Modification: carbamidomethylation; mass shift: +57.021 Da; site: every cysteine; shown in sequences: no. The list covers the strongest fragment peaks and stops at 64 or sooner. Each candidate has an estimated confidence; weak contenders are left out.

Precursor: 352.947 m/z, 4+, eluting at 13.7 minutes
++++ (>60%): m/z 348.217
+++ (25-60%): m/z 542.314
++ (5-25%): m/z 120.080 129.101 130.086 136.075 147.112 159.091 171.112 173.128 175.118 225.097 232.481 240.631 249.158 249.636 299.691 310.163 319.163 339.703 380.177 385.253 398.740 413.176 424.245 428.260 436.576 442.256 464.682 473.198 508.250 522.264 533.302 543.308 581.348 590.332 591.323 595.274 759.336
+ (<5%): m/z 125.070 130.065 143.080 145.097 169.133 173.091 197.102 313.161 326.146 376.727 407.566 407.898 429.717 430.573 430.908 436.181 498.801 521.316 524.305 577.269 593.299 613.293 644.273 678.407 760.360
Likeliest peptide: TSHSLSTPGRPIR - 99%
PTMs: none
Chemical formula: C59H101N21O19
Explained intensity: 54%
Protein match: NUP160 middle TPR domain-containing protein (npp-6, Q8T8M4)
Position in protein: 148-160
Protein's organism: Caenorhabditis elegans
Peak identities: y1 at 175.118 | y3 at 385.253 | y5 2+ at 299.691 | y6 2+ at 348.217 | y6 3+ at 232.481 | y7 2+ at 398.740 | y8 2+ at 442.256 | y9 2+ at 498.801 | y10 2+ at 542.314 | y11 3+ at 407.566 | y12 3+ at 436.576 | b3 at 326.146 | b4 at 413.176 | b6 at 613.293 | y5-NH3 at 581.348 | y6-NH3 at 678.407 | y6-NH3 2+ at 339.703 | b5-H2O at 508.250 | b6-H2O at 595.274 | SH-CO internal at 197.102 | SH internal at 225.097 | PGRPI internal at 521.316 | y11 3+ iso1 at 407.898

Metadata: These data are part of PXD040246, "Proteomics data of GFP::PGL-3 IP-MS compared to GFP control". This sample is of Caenorhabditis elegans origin. Experimental condition: material: embryos; treatment: heat stress (26 °C); extract: GFP-Trap immunoprecipitation. Digestion of the proteins employed trypsin. The instrument in this experiment was Orbitrap Exploris 480; ions were fragmented by HCD.